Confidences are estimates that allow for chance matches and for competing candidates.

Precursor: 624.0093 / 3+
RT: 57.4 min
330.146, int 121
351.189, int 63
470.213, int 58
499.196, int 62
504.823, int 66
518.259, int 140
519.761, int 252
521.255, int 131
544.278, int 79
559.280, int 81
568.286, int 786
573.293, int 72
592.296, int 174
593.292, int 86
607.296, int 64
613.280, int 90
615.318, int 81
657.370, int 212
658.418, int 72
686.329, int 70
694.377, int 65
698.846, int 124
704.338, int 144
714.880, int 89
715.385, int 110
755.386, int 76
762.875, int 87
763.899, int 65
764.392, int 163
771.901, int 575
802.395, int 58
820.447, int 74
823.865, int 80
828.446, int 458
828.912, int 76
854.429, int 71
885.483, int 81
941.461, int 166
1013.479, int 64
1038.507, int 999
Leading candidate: TLLNDGDDQKLHLFIK
Estimated confidence: highly likely, 90%
PTMs: none
Elemental formula: C84H136N22O26
Theoretical neutral mass: 1868.9996 Da
Share of listed intensity explained: 24%
Bond coverage: 5 of 15
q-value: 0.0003
Order not fixed by the main ion series: T1-L2, G6-L11, H12-K16
Peaks accounted for:
607.30  b11^2+
657.37  y11^2+
714.88  y12^2+
715.39  y12^2+ iso1
771.90  y13^2+
828.45  y14^2+

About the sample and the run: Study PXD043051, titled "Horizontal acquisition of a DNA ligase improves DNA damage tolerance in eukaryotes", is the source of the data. The sample was prepared from Adineta vaga. Sample conditions: material: whole animal soluble protein extract. Proteolysis was carried out with trypsin. Acquisition instrument: timsTOF Pro.